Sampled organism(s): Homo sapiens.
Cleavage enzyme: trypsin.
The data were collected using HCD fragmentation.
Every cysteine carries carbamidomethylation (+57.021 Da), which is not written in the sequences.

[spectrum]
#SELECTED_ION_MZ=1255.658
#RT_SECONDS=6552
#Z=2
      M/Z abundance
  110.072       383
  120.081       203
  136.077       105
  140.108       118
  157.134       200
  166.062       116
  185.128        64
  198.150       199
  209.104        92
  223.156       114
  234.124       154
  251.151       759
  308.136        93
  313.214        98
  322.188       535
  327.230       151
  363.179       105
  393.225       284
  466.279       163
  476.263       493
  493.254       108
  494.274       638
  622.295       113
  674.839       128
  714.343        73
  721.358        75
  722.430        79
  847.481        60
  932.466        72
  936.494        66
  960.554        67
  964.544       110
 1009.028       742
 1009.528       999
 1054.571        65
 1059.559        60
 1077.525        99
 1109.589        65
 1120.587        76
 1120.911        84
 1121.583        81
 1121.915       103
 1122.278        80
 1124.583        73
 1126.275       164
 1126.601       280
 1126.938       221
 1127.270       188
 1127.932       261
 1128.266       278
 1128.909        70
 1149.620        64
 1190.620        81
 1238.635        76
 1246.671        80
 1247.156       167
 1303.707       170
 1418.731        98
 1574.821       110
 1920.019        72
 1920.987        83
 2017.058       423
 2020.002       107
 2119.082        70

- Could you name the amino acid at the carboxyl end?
  The residue is arginine (R).

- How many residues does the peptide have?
  Residues: 23.

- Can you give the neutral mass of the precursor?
  2509.301 Da, found by subtracting 1.00728 from the m/z and multiplying the difference by 2.

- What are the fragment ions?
  110.072 immonium H, 120.081 immonium F, 209.104 int HA, 223.156 a2, 251.151 b2, 322.188 b3, 393.225 b4, 466.279 a5, 476.263 b5-H2O, 493.254 y4, 494.274 b5, 622.295 y5, 721.358 y6, 936.494 b9, 1009.028 y18++, 1009.528 b19++, 1059.559 y19++, 1077.525 y9, 1121.583 y21-H2O++, 1190.620 y10, 1246.671 precursor-H2O++, 1247.156 precursor-NH3++, 1303.707 y11, 1418.731 y12, 1574.821 y14, 2017.058 y18

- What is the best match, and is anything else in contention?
  1) LHAATPPTFGVDLINELVENFGR	almost certain